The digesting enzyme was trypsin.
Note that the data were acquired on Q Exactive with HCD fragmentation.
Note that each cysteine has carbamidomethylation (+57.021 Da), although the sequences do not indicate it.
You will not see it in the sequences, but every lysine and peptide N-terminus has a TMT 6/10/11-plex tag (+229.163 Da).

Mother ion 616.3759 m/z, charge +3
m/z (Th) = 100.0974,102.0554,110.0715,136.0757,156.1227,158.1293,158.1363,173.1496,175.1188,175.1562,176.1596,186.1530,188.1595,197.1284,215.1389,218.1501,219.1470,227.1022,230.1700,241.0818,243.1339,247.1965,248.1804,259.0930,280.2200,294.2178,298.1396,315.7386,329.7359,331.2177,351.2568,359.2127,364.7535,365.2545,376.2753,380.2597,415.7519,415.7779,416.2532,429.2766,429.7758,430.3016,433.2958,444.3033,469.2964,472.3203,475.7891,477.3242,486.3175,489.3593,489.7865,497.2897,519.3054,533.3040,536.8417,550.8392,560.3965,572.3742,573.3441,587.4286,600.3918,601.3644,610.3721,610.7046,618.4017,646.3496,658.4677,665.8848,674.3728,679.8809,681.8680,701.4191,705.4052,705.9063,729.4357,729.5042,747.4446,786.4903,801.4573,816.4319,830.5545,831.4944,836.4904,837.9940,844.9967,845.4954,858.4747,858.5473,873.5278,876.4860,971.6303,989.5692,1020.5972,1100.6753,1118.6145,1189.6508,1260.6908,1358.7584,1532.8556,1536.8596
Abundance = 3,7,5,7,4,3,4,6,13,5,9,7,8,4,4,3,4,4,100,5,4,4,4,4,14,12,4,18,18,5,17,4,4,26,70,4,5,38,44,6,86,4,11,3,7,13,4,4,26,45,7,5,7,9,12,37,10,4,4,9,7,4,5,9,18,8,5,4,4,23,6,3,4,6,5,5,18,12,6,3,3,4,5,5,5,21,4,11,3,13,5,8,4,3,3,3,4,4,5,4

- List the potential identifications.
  {"KAAELEEELK": "confident"}

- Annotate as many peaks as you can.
  230.1700 intact tag; 429.7758 b4²⁺; 376.2753 y1; 489.3593 y2; 550.8392 b6²⁺; 365.2545 b3²⁺; 486.3175 b5²⁺; 679.8809 b8²⁺; 329.7359 b2²⁺; 747.4446 y4; 618.4017 y3; 876.4860 y5; 294.2178 b1²⁺; 858.5473 b4; 587.4286 b1; 610.7046 parent-NH3³⁺; 989.5692 y6; 102.0554 imm. E; 600.3918 y3-H2O; 729.4357 y4-H2O; 241.0818 internal EE-H2O; 610.3721 parent-H2O³⁺; 658.4677 b2; 729.5042 b3; 971.6303 b5; 858.4747 y5-H2O; 1358.7584 b8; 1260.6908 y9; 215.1389 internal EL-CO; 243.1339 internal EL; 259.0930 internal EE; 1100.6753 b6; 830.5545 a4; 1118.6145 y7; 1189.6508 y8

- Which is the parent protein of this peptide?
  Protein phosphatase 1 regulatory subunit 12C (Ppp1r12c, Q3UMT1), residues 745 to 754.

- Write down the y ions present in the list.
  y1, y2, y3, y4, y5, y6, y7, y8 and y9.

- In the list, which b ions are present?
  b1, b2, b3, b4, b5, b6 and b8.